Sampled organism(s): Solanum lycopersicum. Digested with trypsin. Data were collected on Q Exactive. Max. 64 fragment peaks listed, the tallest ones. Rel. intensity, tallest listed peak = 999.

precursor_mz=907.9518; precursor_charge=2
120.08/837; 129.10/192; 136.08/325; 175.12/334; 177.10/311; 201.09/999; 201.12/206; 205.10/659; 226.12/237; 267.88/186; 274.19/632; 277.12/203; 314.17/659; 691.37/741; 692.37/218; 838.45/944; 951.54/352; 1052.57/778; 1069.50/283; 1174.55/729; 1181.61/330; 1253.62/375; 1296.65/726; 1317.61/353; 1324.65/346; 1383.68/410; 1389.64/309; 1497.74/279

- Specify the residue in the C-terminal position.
  Arginine, symbol R.

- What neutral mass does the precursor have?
  1813.889 Da, the result of (m/z minus 1.00728) times 2.

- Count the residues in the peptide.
  Peptide length = 16 residues.

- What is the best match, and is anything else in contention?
  GFLNSDETLFTNSITR - secure, 99%

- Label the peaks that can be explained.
  * 838.45 = y7
* 120.08 = Imm-F
* 1052.57 = y9
* 691.37 = y6
* 1296.65 = y11
* 205.10 = b2
* 1383.68 = y12
* 951.54 = y8
* 175.12 = y1
* 1181.61 = y10
* 177.10 = a2
* 1497.74 = y13
* 201.12 = int(SI)

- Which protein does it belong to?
  Peroxidase (LOC101260194, A0A3Q7IQS3), residues 262 to 277.

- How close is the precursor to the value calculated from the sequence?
  The deviation from the calculated m/z of 907.9496 is +2.4 ppm.

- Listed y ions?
  y1, y6, y7, y8, y9, y10, y11, y12 and y13.